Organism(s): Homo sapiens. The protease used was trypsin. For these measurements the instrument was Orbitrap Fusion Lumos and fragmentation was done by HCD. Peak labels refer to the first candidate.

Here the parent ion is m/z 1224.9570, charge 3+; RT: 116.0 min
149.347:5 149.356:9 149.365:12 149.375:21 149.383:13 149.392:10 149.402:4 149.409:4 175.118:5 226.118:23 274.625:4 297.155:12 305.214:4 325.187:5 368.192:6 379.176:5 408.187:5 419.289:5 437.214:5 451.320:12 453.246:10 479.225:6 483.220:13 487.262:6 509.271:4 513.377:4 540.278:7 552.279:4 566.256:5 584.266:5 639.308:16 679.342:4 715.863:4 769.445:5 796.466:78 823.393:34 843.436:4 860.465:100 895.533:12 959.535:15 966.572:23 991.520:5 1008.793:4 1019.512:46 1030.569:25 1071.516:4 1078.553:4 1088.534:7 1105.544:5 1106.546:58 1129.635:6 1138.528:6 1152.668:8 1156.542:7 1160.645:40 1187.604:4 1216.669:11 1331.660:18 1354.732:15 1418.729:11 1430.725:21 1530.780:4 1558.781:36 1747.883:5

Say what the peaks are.
175.118: y1, 226.118: PQ internal, 297.155: PQA internal, 305.214: intact tag, 325.187: PQV internal, 368.192: PQAA internal, 379.176: y3, 453.246: PQVQ internal, 483.220: PQAAD internal, 509.271: PVSPQ internal, 552.279: b2, 584.266: PQAADT internal, 639.308: b3, 796.466: y8-CH4SO, 823.393: b5, 843.436: y8-NH3, 860.465: y8, 895.533: y9-CH4SO, 959.535: y9, 966.572: y10-CH4SO, 991.520: a7, 1019.512: b7, 1030.569: y10, 1078.553: a8, 1088.534: b8-H2O, 1106.546: b8, 1129.635: y11, 1152.668: y12-CH4SO, 1216.669: y12, 1331.660: b10, 1354.732: y14-CH4SO, 1418.729: y14, 1430.725: b11, 1530.780: a12, 1558.781: b12, 1747.883: y17

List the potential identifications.
* (+304.21)-SC(+57.02)SPSPVSPQVQPQAADTISDSVAVPASLLGM(+15.99)R, high

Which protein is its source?
Anillin (ANLN, Q9NQW6), residues 95 to 127.